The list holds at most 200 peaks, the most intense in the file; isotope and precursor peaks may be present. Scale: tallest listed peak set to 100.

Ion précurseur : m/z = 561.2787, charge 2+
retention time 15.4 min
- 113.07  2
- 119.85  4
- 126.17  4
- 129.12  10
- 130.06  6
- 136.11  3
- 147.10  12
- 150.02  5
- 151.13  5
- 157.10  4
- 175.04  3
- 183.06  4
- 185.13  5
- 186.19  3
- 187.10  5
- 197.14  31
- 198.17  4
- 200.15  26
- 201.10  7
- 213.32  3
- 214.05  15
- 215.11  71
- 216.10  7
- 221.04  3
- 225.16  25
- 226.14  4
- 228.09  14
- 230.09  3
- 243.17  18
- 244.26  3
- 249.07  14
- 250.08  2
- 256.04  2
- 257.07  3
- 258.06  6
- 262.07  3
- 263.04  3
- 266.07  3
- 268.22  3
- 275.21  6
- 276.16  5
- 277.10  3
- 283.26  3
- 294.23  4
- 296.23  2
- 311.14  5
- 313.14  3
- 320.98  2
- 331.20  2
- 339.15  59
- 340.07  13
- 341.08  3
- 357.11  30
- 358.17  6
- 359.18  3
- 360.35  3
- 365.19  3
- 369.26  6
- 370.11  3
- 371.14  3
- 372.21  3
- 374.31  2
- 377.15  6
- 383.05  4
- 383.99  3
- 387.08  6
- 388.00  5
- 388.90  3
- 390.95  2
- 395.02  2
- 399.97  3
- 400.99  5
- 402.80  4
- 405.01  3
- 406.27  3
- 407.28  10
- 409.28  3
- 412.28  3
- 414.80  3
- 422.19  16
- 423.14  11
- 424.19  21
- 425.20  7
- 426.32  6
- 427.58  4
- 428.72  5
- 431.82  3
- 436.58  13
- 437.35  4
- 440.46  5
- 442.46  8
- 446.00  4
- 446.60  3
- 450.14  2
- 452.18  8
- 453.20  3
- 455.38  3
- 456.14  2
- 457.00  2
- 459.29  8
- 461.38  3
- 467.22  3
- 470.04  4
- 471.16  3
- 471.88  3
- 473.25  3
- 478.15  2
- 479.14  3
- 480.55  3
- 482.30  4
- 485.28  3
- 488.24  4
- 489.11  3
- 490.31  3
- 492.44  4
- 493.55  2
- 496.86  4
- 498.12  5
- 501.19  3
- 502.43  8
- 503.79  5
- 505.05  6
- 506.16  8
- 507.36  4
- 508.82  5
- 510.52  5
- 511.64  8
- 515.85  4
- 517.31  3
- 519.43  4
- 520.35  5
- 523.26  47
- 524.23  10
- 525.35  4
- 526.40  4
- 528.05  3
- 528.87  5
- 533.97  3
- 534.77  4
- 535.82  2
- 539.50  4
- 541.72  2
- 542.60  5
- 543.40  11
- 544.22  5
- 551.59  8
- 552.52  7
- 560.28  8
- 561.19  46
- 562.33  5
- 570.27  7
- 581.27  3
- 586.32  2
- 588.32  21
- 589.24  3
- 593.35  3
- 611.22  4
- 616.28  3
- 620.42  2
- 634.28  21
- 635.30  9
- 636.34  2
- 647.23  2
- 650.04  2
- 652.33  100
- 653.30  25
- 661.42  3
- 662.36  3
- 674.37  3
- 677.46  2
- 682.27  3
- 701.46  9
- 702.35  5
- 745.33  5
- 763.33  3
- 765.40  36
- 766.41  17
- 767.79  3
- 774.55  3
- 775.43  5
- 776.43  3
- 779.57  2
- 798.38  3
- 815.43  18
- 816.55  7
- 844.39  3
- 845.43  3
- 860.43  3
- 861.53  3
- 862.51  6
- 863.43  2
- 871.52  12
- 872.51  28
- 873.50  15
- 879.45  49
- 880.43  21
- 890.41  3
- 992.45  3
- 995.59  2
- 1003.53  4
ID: ELNIETM[Oxidation]QK - 0.99
PTMs: oxidation on M7
Share of listed intensity explained: 38%
Backbone bonds with an ion: 7 of 8
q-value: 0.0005
Protein's organism: Ruminiclostridium cellulolyticum
Precursor neutral mass: 1120.543 Da
Peaks accounted for: y5 652.33, a2 215.11, b3-H2O 339.15, y7 879.45, y4 523.26, y6 765.40, b3 357.11, y5 13C 653.30, b2-H2O 225.16, y5-H2O 634.28, y7 13C 880.43, b2 243.17, y6 13C 766.41, y3 422.19, y1 147.10, y4 13C 524.23, y1-H2O 129.12, b4-H2O 452.18, y2 275.21, b3 13C 358.17, b5-H2O 581.27

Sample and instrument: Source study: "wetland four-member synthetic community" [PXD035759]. Sample details: organism: Ruminiclostridium cellulolyticum + Desulfovibrio vulgaris + Methanospirillum hungatei + Methanosaeta concilii; strain: H10 + Hildenborough + JF-1 + GP6; material: cells (quad-culture cell pellet); medium: modified VM medium with 10 g/L cellulose. The protein sample was treated with trypsin for digestion. Instrument used: LTQ Orbitrap Elite. Fragmentation used: HCD. MS2 resolution: low (0.5 m/z tolerance).